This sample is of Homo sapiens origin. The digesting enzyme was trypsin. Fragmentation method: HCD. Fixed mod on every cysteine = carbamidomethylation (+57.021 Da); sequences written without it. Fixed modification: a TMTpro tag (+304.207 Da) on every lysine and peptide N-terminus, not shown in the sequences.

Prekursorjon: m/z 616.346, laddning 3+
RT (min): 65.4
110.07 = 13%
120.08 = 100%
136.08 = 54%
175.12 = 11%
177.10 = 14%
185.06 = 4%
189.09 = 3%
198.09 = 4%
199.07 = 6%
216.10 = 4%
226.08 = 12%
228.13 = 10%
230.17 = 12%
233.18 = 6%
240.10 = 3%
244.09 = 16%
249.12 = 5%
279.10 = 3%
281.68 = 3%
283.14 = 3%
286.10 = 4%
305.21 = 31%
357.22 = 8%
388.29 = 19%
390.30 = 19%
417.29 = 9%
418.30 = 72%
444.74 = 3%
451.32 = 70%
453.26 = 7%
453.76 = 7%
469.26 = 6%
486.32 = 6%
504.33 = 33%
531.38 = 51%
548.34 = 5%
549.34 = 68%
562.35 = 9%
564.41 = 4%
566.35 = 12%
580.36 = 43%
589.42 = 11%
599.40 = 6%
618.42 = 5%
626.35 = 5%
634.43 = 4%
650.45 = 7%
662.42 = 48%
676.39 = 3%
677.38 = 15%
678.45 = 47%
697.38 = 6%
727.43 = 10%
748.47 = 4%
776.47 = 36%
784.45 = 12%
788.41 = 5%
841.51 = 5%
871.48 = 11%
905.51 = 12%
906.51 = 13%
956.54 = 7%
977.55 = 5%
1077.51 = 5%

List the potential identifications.
IMLNEASGFEK
Match confidence: 99%
Competing matches: none

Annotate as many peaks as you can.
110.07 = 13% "?"
120.08 = 100% "F immonium"
136.08 = 54% "?"
175.12 = 11% "?"
177.10 = 14% "?"
185.06 = 4% "?"
189.09 = 3% "?"
198.09 = 4% "int ASG-H2O"
199.07 = 6% "?"
216.10 = 4% "int ASG"
226.08 = 12% "int NE-H2O"
228.13 = 10% "int LN"
230.17 = 12% "?"
233.18 = 6% "?"
240.10 = 3% "?"
244.09 = 16% "int NE"
249.12 = 5% "?"
279.10 = 3% "?"
281.68 = 3% "y2-H2O²⁺"
283.14 = 3% "?"
286.10 = 4% "?"
305.21 = 31% "tag ion"
357.22 = 8% "?"
388.29 = 19% "?"
390.30 = 19% "a1"
417.29 = 9% "?"
418.30 = 72% "b1"
444.74 = 3% "?"
451.32 = 70% "y1"
453.26 = 7% "?"
453.76 = 7% "?"
469.26 = 6% "?"
486.32 = 6% "?"
504.33 = 33% "?"
531.38 = 51% "?"
548.34 = 5% "?"
549.34 = 68% "b2"
562.35 = 9% "y2-H2O"
564.41 = 4% "?"
566.35 = 12% "?"
580.36 = 43% "y2"
589.42 = 11% "?"
599.40 = 6% "?"
618.42 = 5% "?"
626.35 = 5% "?"
634.43 = 4% "a3"
650.45 = 7% "?"
662.42 = 48% "b3"
676.39 = 3% "?"
677.38 = 15% "?"
678.45 = 47% "?"
697.38 = 6% "?"
727.43 = 10% "y3"
748.47 = 4% "a4"
776.47 = 36% "b4"
784.45 = 12% "y4"
788.41 = 5% "?"
841.51 = 5% "?"
871.48 = 11% "y5"
905.51 = 12% "b5"
906.51 = 13% "b5 iso1"
956.54 = 7% "?"
977.55 = 5% "?"
1077.51 = 5% "?"

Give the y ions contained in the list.
y1, y2, y3, y4 and y5.

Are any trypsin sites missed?
Missed sites: 0.